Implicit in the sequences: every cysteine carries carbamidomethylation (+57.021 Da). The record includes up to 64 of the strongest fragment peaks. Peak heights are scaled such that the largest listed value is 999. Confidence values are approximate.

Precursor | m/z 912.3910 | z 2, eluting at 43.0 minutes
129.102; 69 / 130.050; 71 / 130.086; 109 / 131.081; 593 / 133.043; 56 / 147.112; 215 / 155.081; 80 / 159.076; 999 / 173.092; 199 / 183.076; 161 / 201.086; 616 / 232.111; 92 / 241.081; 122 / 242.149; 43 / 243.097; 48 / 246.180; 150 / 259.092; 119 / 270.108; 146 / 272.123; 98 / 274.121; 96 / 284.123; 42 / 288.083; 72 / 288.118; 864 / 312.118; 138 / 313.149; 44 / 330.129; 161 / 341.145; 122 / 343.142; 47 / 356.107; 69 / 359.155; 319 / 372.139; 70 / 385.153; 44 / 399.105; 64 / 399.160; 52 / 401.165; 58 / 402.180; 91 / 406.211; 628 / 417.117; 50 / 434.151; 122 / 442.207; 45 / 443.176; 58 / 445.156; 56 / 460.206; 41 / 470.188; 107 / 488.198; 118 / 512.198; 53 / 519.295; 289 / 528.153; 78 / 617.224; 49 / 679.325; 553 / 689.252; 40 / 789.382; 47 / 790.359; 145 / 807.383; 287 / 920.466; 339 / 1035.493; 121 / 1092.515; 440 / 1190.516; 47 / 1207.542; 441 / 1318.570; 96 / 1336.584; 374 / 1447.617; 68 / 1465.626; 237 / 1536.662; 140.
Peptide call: SAEAEEDGDLQCLCVK
Certainty: high
Mods: only the fixed ones
Theoretical neutral mass: 1822.7713 Da
Error: -2.1 ppm
Organism: Homo sapiens
Stretches of unproven order: S1-A2
Matched peaks: [(159.08, "b2"), (288.12, "b3"), (406.21, "y3"), (201.09, "int(AE)"), (131.08, "a2"), (679.33, "y5"), (1207.54, "y10"), (1092.52, "y9"), (1336.58, "y11"), (920.47, "y7"), (359.16, "b4"), (519.30, "y4"), (807.38, "y6"), (1465.63, "y12"), (147.11, "y1"), (173.09, "int(AE-CO)"), (183.08, "int(AE-H2O)"), (330.13, "int(EAE)"), (246.18, "y2"), (270.11, "b3-H2O"), (790.36, "y6-NH3"), (1536.66, "y13"), (312.12, "int(EAE-H2O)"), (241.08, "int(EE-H2O)"), (434.15, "int(CLC)"), (341.15, "b4-H2O"), (1035.49, "y8"), (259.09, "int(EE)"), (488.20, "b5"), (130.09, "y1-NH3"), (470.19, "b5-H2O"), (272.12, "int(AEA)"), (1318.57, "y11-H2O"), (274.12, "int(CL)"), (402.18, "int(LQC)"), (288.08, "int(DGD)"), (129.10, "y1-H2O"), (1447.62, "y12-H2O"), (401.17, "int(AEAE)"), (133.04, "imm. C(cam)"), (445.16, "int(AEED)"), (1190.52, "y10-NH3"), (242.15, "int(LQ)"), (460.21, "a5")]

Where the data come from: The analysed material came from Homo sapiens. Recorded for this sample: clinical group: rheumatoid arthritis; material: CD14+ monocytes; treatment: tocilizumab; time: 4 months; method: LC-MS/MS Q Exactive. Note that fragmentation was by HCD.